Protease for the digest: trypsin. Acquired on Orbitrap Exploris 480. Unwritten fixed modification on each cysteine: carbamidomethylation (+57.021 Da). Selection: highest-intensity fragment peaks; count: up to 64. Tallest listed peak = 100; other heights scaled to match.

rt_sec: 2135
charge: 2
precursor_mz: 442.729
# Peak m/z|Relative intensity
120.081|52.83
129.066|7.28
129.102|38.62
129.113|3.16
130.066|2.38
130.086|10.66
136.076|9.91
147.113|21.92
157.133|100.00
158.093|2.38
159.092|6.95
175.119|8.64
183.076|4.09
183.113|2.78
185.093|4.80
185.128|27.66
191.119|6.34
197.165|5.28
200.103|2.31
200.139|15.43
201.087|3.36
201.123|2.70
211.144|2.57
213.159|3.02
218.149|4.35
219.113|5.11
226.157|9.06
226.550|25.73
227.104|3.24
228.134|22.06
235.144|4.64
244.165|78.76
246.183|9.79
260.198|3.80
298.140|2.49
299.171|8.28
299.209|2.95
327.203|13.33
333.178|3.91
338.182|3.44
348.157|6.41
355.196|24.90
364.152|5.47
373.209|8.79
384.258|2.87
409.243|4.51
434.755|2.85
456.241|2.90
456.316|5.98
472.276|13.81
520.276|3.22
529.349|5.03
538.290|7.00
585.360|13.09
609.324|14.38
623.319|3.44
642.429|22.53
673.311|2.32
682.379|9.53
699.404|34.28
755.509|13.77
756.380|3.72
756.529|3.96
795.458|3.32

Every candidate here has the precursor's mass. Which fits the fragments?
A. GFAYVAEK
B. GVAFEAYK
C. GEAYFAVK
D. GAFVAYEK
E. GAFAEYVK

E - GAFAEYVK. Matched b and y ion counts: 2 for A, 2 for B, 2 for C, 4 for D and 7 for E.

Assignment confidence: very strong
Assignments: 120.081 [imm. F]; 129.102 [y1-H2O]; 147.113 [y1]; 609.324 [y5]; 130.086 [y1-NH3]; 136.076 [imm. Y]; 246.183 [y2]; 129.066 [b2]; 538.290 [y4]; 409.243 [y3]; 756.380 [y6]; 520.276 [y4-H2O]
Likely interfering peptide: ALNLVEPK/2 at m/z 442.27, with 185.128 [b2]; 244.165 [y2]; 299.171 [b3]; 373.209 [y3]; 472.276 [y4]; 585.360 [y5]; 699.404 [y6]